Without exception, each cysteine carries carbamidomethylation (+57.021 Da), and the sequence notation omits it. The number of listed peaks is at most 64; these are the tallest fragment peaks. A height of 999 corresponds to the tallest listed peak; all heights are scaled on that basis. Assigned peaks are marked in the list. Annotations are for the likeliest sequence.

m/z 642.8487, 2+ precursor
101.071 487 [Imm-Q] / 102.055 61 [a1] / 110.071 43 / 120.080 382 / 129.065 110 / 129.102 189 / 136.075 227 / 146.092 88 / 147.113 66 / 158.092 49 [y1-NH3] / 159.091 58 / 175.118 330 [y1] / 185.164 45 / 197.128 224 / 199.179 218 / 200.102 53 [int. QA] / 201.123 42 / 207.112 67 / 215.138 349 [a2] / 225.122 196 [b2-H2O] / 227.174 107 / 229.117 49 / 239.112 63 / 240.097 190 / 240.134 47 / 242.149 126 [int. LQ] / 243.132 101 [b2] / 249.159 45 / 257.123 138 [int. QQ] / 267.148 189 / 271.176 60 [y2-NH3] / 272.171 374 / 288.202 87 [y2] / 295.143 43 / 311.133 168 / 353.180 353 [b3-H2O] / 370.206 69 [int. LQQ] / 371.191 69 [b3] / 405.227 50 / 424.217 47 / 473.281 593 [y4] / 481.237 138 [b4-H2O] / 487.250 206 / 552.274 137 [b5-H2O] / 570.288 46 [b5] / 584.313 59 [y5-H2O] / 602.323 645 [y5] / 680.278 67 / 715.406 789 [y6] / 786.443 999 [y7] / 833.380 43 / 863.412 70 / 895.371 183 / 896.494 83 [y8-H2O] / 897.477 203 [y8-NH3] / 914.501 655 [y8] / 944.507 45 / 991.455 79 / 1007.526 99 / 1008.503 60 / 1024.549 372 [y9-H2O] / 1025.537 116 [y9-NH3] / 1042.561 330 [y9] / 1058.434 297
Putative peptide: ELQQALEGQLR (confidence 0.99)
PTMs: none
Cleavages seen: 8 of 10
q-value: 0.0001
Protein's organism: Homo sapiens
Neutral mass: 1283.683 Da

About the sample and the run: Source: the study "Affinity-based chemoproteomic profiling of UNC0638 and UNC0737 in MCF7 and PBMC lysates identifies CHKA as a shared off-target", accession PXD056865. The sample derives from Homo sapiens. Sample conditions: strain: peripheral blood mononuclear cells; material: whole cell lysate; extract: affinity pull-down on immobilised UNC0965 (biotinylated UNC0638). The digestion used trypsin. Mass spectrometer used: Q Exactive. Note that fragments of known charge are reported as if singly charged.